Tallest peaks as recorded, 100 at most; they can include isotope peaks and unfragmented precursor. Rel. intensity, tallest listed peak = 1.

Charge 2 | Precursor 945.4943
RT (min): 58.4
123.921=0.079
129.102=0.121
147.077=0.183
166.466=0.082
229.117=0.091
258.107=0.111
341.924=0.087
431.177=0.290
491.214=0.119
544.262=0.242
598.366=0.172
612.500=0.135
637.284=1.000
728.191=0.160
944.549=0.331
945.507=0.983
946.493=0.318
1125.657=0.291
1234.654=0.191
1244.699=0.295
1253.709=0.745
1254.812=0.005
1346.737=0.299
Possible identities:
  LDSDIIVQKIQPYTEQ [fairly high, 90%]
PTMs: none
Chemical formula: C84H136N20O29
Theoretical neutral mass: 1888.9782 Da
Mass error: -2.2 ppm
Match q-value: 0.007
From protein: Dyslexia-associated protein KIAA0319-like protein (KIAA0319L, Q8IZA0)
Position in protein: 822-837
Taxon: Homo sapiens
Stretches of unproven order: L1-D2, S3-D4, I6-I10, P12-E15
Fragment ions:
m/z 147.077: y_1
m/z 229.117: b_2
m/z 258.107: y_2-H2O
m/z 431.177: b_4
m/z 491.214: internal PYTE
m/z 544.262: b_5
m/z 637.284: y_5
m/z 1125.657: b_10
m/z 1253.709: b_11
m/z 1346.737: y_11

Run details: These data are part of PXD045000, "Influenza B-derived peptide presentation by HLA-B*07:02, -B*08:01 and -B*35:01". The sample material stems from Homo sapiens. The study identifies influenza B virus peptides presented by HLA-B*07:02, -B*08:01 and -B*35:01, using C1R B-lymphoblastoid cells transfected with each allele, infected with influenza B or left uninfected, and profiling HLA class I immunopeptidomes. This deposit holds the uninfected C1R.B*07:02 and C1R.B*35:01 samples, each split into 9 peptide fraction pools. The sample: strain: C1R.B*07:02; material: B-lymphoblastoid cells; genotype: transfected with HLA-B*07:02; treatment: uninfected; extract: HLA class I peptides immunopurified with W6/32 antibody; fraction: pool 1. Prep note: protease digestion skipped. Measured on Q Exactive.